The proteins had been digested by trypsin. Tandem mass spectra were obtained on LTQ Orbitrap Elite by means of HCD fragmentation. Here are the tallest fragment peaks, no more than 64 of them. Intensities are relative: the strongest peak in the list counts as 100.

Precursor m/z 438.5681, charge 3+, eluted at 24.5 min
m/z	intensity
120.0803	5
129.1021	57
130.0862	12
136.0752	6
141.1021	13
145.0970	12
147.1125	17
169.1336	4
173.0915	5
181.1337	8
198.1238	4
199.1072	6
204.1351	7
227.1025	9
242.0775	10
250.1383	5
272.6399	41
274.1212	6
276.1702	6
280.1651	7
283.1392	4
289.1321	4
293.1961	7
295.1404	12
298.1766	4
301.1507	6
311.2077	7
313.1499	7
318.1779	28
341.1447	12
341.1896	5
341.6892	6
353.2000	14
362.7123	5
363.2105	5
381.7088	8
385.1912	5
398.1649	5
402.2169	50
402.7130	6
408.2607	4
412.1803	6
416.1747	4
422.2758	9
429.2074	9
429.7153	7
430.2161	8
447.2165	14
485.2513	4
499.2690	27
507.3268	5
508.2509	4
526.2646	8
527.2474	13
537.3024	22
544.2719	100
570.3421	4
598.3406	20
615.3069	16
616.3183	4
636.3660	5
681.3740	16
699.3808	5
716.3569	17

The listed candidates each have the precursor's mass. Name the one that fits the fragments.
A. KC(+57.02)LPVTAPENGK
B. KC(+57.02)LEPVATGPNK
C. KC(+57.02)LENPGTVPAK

Best fit: A

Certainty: near certain, 99%
Identified fragments: y1 147.1125; y2 204.1351; y3 318.1779; y4 447.2165; y5 544.2719; y5++ 272.6399; y6 615.3069; y7 716.3569; b2 289.1321; b3 402.2169; b4 499.2690; b4++ 250.1383; b5 598.3406; b6 699.3808; y1-H2O 129.1021; y1-NH3 130.0862; y3-NH3 301.1507; y4-H2O 429.2074; y5-H2O 526.2646; y5-NH3 527.2474; b3-NH3 385.1912; b6-H2O 681.3740; b6-H2O++ 341.1896; a5 570.3421; TA-CO internal 145.0970; TA internal 173.0915; PE-CO internal 199.1072; PE internal 227.1025; C(+57.02)L internal 274.1212; PVT-H2O internal 280.1651; PVT internal 298.1766; PEN internal 341.1447; PENG internal 398.1649; APEN internal 412.1803